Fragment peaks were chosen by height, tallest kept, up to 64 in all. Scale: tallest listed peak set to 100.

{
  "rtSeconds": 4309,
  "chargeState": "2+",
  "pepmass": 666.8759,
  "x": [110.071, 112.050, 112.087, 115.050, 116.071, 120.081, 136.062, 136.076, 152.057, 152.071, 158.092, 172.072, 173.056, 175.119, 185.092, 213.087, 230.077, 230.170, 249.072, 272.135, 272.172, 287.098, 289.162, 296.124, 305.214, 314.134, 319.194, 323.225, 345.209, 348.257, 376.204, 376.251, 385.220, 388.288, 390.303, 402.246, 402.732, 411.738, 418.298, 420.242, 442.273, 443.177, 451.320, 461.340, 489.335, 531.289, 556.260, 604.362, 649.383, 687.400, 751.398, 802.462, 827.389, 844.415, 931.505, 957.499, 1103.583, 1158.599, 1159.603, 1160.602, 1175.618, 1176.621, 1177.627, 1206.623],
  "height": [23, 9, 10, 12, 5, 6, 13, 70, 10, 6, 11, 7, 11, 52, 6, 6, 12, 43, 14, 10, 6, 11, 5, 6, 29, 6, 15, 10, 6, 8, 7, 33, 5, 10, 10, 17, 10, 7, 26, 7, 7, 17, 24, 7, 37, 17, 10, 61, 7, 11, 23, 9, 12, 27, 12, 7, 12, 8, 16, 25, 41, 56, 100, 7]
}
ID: [TMTpro]-ALPSEELNR
Posterior probability: 99%
PTMs: a TMTpro tag on the N-terminus; Theoretical neutral mass: 1331.7370 Da; Matched intensity: 31%; Source protein: Eukaryotic translation initiation factor 4 gamma 1 (EIF4G1, Q04637); Stretches of unproven order: P3-E5
Fragment assignments: y1+ = 175.119; b2+ = 489.335; b1+ = 376.251; whole tag = 305.214; y7+ = 844.415; y4+ = 531.289; y3+ = 402.246; internal PSEE = 443.177; y7-NH3+ = 827.389; b6+ = 931.505; y1-NH3+ = 158.092; R-NH3 immonium = 112.087; y2-NH3+ = 272.135; internal PSEEL = 556.260; b5+ = 802.462; a1+ = 348.257; y8+ = 957.499; a2+ = 461.340; internal PSE = 314.134; internal PSE-H2O = 296.124; y3-NH3+ = 385.220; y2+ = 289.162

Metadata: The analysed material came from Homo sapiens. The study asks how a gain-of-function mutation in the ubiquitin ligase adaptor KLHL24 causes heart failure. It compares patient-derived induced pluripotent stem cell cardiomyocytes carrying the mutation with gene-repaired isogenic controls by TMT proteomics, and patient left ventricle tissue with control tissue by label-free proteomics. Cleavage enzyme: trypsin. Spectra were acquired by HCD fragmentation; the instrument was Orbitrap Exploris 480.